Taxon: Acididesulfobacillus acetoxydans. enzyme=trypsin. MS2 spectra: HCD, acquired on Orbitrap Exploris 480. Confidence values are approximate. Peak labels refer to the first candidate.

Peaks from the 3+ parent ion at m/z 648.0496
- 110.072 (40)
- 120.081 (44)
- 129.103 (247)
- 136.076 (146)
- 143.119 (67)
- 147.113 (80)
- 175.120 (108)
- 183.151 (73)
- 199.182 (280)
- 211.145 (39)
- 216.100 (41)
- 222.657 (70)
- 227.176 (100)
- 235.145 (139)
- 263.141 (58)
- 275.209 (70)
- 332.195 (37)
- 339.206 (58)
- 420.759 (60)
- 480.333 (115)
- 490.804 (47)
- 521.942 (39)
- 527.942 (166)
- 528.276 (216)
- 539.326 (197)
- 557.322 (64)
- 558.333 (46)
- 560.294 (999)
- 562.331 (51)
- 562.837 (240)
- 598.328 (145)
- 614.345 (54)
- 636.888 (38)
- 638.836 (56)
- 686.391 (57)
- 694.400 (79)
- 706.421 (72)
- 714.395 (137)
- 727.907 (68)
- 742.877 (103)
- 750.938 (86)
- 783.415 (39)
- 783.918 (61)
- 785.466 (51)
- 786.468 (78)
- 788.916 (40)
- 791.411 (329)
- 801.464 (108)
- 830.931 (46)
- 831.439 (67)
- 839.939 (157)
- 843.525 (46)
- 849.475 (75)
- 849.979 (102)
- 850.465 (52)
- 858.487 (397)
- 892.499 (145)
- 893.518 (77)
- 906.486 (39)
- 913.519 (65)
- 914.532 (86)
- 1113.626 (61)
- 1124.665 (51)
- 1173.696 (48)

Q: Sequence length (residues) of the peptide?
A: 17 amino acid residues.

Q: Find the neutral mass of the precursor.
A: 1941.127 Da, obtained as 3 × (m/z − 1.00728).

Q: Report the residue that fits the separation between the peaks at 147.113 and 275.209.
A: The spacing comes out at 128.096. That corresponds to lysine (K), residue mass 128.095.

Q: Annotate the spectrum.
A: 129.103 (y1-H2O); 147.113 (y1); 199.182 (a2); 227.176 (b2); 275.209 (y2); 614.345 (b11++); 636.888 (y11++); 694.400 (y12++); 750.938 (y13++); 801.464 (y14++); 849.475 (y15-H2O++); 849.979 (y15-NH3++); 858.487 (y15++); 1173.696 (y10)

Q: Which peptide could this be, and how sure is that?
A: LLNTLDVSQKDLDIVKK
Confidence in the match: 99%

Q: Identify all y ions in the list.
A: y1, y2, y10, y11, y12, y13, y14 and y15.

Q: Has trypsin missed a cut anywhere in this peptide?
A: No cut occurred after K10 and K16, so the count is 2.